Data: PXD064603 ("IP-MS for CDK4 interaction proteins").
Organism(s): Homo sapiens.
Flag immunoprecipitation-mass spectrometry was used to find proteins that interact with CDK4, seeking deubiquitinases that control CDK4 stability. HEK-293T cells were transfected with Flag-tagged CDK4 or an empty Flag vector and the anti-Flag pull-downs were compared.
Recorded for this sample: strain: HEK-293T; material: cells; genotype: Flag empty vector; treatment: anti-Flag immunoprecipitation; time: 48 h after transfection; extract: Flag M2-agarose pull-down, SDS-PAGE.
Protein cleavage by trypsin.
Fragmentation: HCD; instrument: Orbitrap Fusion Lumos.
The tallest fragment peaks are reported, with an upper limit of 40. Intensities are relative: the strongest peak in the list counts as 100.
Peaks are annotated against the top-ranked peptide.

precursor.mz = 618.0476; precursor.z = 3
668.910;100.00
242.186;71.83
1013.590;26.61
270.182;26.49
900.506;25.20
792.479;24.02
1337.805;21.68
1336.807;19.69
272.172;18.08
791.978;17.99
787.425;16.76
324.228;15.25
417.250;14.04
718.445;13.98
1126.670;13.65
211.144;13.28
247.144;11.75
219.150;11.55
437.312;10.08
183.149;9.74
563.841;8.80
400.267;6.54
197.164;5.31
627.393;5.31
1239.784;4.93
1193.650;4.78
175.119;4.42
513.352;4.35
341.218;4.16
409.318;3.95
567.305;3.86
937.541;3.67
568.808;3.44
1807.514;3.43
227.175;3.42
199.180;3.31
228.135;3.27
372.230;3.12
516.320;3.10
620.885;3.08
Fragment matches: y1+ 175.119 | internal-PL-CO 183.149 | internal-LL-CO 199.180 | internal-PL 211.144 | internal-VF-CO 219.150 | internal-LL 227.175 | internal-NI 228.135 | a2+ 242.186 | internal-VF 247.144 | b2+ 270.182 | y2+ 272.172 | internal-PLL 324.228 | y3+ 400.267 | b3+ 417.250 | internal-PLLL 437.312 | y4+ 513.352 | b4+ 516.320 | y9++ 563.841 | y5+ 627.393 | y11++ 668.910 | y12++ 718.445 | y6+ 787.425 | y13++ 791.978 | y13++ isotope 792.479 | y7+ 900.506 | y8+ 1013.590 | y9+ 1126.670 | y11+ 1336.807 | y11+ isotope 1337.805
Top candidate: (cam)-LVFVPLLLLC(cam)NIKPR - medium